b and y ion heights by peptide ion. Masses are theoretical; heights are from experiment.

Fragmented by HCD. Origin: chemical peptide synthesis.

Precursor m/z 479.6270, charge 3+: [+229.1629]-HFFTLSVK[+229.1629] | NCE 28
peak 562.38 100.0 y3
peak 376.28 63.0 y1
peak 475.34 42.0 y2
peak 381.71 36.0 b4²⁺
peak 762.41 28.0 b4
peak 514.30 25.0 b2
peak 331.19 20.0 b3²⁺
peak 675.46 20.0 y4
peak 367.23 18.0 b1
peak 661.37 16.0 b3
peak 776.51 11.0 y5
peak 257.65 8.0 b2²⁺
peak 481.77 7.0 b6²⁺
peak 438.25 6.0 b5²⁺
peak 875.50 4.0 b5
peak 238.18 2.0 y2²⁺
peak 962.53 2.0 b6
peak 281.69 1.0 y3²⁺
peak 338.23 1.0 y4²⁺

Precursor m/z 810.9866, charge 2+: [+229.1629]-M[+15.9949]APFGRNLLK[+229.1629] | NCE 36
peak 1173.73 100.0 y8
peak 376.28 99.0 y1
peak 622.89 69.0 y9²⁺
peak 1244.77 53.0 y9
peak 587.37 47.0 y8²⁺
peak 377.21 29.0 b1
peak 716.49 27.0 y4
peak 489.36 25.0 y2
peak 448.24 18.0 b2
peak 602.44 12.0 y3
peak 929.61 8.0 y6
peak 465.31 7.0 y6²⁺
peak 1076.68 6.0 y7
peak 566.81 5.0 b8²⁺
peak 872.59 4.0 y5
peak 1132.61 4.0 b8

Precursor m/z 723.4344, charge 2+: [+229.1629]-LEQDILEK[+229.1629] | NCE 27
peak 715.38 100.0 b4
peak 731.49 70.0 y4
peak 376.28 63.0 y1
peak 472.30 44.0 b2
peak 343.25 42.0 b1
peak 618.40 29.0 y3
peak 505.32 28.0 y2
peak 828.47 21.0 b5
peak 1103.61 21.0 y7
peak 1070.59 19.0 b7
peak 974.57 18.0 y6
peak 600.36 17.0 b3
peak 941.55 15.0 b6
peak 846.51 13.0 y5

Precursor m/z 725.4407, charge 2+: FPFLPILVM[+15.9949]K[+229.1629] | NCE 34
peak 945.60 100.0 y6
peak 392.20 84.0 b3
peak 245.13 77.0 b2
peak 505.28 45.0 b4
peak 473.30 41.0 y6²⁺
peak 523.31 29.0 y2
peak 622.38 29.0 y3
peak 376.28 26.0 y1
peak 735.46 26.0 y4
peak 529.85 10.0 y7²⁺
peak 715.42 6.0 b6
peak 848.55 6.0 y5
peak 1058.68 5.0 y7
peak 1205.75 5.0 y8
peak 651.91 4.0 y9²⁺
peak 602.33 3.0 b5
peak 828.50 3.0 b7

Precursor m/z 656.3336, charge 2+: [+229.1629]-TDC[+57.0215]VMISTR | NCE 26
peak 866.42 100.0 y7
peak 446.24 93.0 b2
peak 836.38 66.0 b5
peak 175.12 64.0 y1
peak 949.47 53.0 b6
peak 705.34 40.0 b4
peak 981.45 29.0 y8
peak 1036.50 27.0 b7
peak 331.22 21.0 b1
peak 1137.55 20.0 b8
peak 606.28 14.0 b3
peak 363.20 13.0 y3
peak 607.32 11.0 y5
peak 476.28 8.0 y4
peak 276.17 7.0 y2

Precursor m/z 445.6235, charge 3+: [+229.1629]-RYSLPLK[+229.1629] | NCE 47
peak 376.28 100.0 y1
peak 193.64 60.0 b1²⁺
peak 489.36 49.0 y2
peak 318.69 43.0 b3²⁺
peak 586.41 27.0 y3
peak 275.17 21.0 b2²⁺
peak 386.27 20.0 b1
peak 423.76 11.0 b5²⁺
peak 636.37 11.0 b3
peak 375.23 6.0 b4²⁺
peak 293.71 5.0 y3²⁺
peak 749.45 5.0 b4
peak 549.33 4.0 b2
peak 699.50 1.0 y4

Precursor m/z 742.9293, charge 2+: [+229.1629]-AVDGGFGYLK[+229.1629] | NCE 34
peak 515.30 100.0 b3
peak 970.56 71.0 y7
peak 376.28 45.0 y1
peak 301.21 41.0 b1
peak 400.28 28.0 b2
peak 1085.58 25.0 y8
peak 996.50 23.0 b8
peak 489.36 22.0 y2
peak 709.44 19.0 y4
peak 1184.65 19.0 y9
peak 1109.58 16.0 b9
peak 776.41 15.0 b6
peak 629.35 11.0 b5
peak 833.44 9.0 b7
peak 856.51 8.0 y5
peak 913.53 8.0 y6
peak 652.42 7.0 y3
peak 572.32 4.0 b4